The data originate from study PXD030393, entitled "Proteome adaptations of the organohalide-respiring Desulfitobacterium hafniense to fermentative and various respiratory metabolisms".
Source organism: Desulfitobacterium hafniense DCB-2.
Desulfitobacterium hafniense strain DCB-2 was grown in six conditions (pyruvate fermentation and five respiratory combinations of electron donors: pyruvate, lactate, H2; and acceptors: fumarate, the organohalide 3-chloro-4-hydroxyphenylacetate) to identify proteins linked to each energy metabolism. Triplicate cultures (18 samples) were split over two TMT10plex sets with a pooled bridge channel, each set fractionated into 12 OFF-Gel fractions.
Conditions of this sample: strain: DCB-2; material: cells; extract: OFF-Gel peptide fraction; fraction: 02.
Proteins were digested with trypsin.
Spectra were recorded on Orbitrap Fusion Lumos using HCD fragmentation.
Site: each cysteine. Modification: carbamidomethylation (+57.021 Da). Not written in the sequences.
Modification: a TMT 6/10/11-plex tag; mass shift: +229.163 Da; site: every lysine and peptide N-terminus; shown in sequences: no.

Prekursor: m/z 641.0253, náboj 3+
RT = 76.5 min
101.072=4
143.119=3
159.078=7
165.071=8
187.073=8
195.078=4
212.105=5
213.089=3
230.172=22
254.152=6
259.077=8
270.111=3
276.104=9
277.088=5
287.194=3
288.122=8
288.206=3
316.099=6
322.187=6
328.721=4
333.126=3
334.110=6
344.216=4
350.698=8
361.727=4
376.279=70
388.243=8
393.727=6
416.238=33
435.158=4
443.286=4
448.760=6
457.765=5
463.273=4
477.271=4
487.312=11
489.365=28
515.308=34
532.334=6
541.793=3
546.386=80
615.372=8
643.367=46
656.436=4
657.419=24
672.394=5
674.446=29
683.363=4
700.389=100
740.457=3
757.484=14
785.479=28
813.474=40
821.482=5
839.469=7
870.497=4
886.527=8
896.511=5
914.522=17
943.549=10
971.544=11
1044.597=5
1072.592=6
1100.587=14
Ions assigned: immonium Q at 101.072, internal-TG at 159.078, internal-GE at 187.073, tag ion at 230.172, internal-EM[+15.9949]-H2O at 259.077, internal-TGE-H2O at 270.111, internal-M[+15.9949]Q at 276.104, internal-EM[+15.9949] at 277.088, b1 at 287.194, internal-TGE at 288.122, internal-GEM[+15.9949]-H2O at 316.099, internal-M[+15.9949]QG at 333.126, internal-GEM[+15.9949] at 334.110, y1 at 376.279, a2 at 388.243, b2 at 416.238, internal-TGEM[+15.9949] at 435.158, a3 at 487.312, y2 at 489.365, b3 at 515.308, y3 at 546.386, a4 at 615.372, b4 at 643.367, y4-H2O at 656.436, y4-NH3 at 657.419, a5 at 672.394, y4 at 674.446, b5-NH3 at 683.363, b5 at 700.389, y5-CH4SO at 757.484, a6 at 785.479, b6 at 813.474, y5 at 821.482, a7 at 886.527, b7-H2O at 896.511, b7 at 914.522, a8 at 943.549, b8 at 971.544, y8-CH4SO at 1044.597, a9 at 1072.592, b9 at 1100.587
Ranked matches:
1. GEVQGLTGEM[+15.9949]QGLK 0.99
PTMs: oxidation on M10 | Elemental formula: C76[13C]8H143N19[15N]2O27S | Precursor error: +7.7 ppm | Bond coverage: 13 of 13 | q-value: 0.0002 | Order not shown by the fragments: none